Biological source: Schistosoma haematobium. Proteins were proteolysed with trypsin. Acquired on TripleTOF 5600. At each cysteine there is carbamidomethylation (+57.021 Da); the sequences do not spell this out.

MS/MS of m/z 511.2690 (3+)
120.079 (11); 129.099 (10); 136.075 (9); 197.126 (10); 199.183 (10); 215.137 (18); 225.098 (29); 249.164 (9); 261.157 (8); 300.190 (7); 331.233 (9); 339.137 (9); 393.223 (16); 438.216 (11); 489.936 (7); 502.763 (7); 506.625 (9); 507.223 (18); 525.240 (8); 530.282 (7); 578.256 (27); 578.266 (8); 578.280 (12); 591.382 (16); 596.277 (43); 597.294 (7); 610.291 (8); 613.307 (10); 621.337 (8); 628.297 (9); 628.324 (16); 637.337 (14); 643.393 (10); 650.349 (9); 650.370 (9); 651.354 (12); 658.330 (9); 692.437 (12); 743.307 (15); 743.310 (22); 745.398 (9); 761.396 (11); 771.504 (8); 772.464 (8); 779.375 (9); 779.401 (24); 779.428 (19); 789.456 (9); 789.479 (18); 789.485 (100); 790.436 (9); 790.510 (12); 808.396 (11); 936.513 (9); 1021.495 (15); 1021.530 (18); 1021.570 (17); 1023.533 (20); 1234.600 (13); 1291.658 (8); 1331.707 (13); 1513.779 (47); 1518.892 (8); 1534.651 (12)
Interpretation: SHNVSAM(ox)PTFIALK (99%)
Molecular formula: C68H110N18O20S
Precursor mass error: -0.8 ppm
Explained intensity: 34%
Bond coverage: 8 of 13
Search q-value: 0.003
From protein: Thioredoxin (TRX-2_3, A0A095A2M4)
Labelled peaks:
- 331.23: y3
- 591.38: y5
- 692.44: y6
- 789.49: y7
- 936.51: y8
- 225.10: b2
- 339.14: b3
- 525.24: b5
- 596.28: b6
- 743.31: b7
- 772.46: y7-NH3
- 507.22: b5-H2O
- 578.27: b6-H2O
- 628.30: b12-NH3^2+
- 489.94: prec-CH4SO^3+
- 120.08: immonium F